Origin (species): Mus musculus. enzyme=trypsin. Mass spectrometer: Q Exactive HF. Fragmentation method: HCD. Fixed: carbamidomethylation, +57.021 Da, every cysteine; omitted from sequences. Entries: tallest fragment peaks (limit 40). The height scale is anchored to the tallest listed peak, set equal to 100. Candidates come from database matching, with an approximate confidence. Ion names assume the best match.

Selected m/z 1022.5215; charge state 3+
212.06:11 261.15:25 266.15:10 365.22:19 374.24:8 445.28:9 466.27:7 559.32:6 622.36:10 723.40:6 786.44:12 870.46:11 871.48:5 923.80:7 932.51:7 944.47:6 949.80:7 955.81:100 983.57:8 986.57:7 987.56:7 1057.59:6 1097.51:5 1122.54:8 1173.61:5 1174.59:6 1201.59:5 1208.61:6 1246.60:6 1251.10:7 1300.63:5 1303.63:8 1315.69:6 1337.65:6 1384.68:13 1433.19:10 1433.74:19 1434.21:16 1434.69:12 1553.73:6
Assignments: 261.15 (y2), 374.24 (y3), 445.28 (y4), 559.32 (y5), 786.44 (y7), 986.57 (y9), 1057.59 (y10), 1208.61 (y11), 1337.65 (y12), 1553.73 (y14), 1122.54 (y21(2+)), 1251.10 (y24(2+)), 1300.63 (y25(2+)), 1384.68 (y27(2+)), 1433.19 (y28(2+)), 955.81 (y28(3+)), 466.27 (b5), 723.40 (b8), 266.15 (int. PPA), 365.22 (int. VPPA)
Hits: {"TVPPAVTGVTFLSGGQSEEEASINLNAINK with a sodium ion in place of a proton (+21.982 Da); the site is not settled": 0.90}
Protein: Fructose-bisphosphate aldolase A (Aldoa, P05064)
Residues: 260-289
Organism: Mus musculus
Neutral mass: 3064.543 Da